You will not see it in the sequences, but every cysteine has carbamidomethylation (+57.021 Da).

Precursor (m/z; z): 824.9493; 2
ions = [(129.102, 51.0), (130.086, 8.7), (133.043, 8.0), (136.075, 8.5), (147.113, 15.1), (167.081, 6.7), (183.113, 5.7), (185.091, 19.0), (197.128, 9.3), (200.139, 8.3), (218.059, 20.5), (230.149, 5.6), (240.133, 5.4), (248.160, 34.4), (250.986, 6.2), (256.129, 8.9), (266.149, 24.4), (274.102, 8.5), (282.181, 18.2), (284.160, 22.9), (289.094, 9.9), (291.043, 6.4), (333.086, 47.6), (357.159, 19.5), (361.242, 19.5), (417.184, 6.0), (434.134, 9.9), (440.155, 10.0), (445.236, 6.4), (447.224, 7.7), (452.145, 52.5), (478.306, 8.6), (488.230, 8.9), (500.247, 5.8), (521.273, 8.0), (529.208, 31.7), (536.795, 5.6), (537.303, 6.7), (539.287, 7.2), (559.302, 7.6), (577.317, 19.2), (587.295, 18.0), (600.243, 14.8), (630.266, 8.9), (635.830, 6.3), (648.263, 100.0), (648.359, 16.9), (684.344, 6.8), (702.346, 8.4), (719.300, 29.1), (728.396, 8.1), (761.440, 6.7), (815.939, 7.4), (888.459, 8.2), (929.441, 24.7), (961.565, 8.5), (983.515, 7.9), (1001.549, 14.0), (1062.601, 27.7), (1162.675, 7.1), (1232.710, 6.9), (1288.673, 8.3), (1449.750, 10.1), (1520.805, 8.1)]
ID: KAGCAVTSLLASELTK
Probability correct: 0.99
Modified residues: only the fixed ones
Elemental formula: C70H125N19O24S
Theoretical neutral mass: 1647.8866 Da
Precursor error: -1.5 ppm
Explained intensity: 39%
From protein: Protein diaphanous homolog 1 (DIAPH1, O60610)
Position in protein: 1224-1239
Observed mass: 1647.884 Da
Order not shown by the fragments: G3-C4, S8-L9, S12-E13
Fragment ions: y1-H2O = 129.102; y1-NH3 = 130.086; immonium C(cam) = 133.043; y1 = 147.113; b2-NH3 = 183.113; b2 = 200.139; y2-H2O = 230.149; b3-NH3 = 240.133; y2 = 248.160; int. AGC = 289.094; y3 = 361.242; b4 = 417.184; b5 = 488.230; b11(2+) = 536.795; y5-H2O = 559.302; y5 = 577.317; b6 = 587.295; b13-H2O(2+) = 635.830; y6 = 648.359; y7 = 761.440; p-H2O(2+) = 815.939; b9 = 888.459; y9 = 961.565; b10-H2O = 983.515; b10 = 1001.549; y10 = 1062.601; y12 = 1232.710; b13 = 1288.673; y14 = 1449.750; y15 = 1520.805

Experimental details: The sample is from Homo sapiens. Digestion: trypsin. Instrument: Q Exactive (fragmentation by HCD).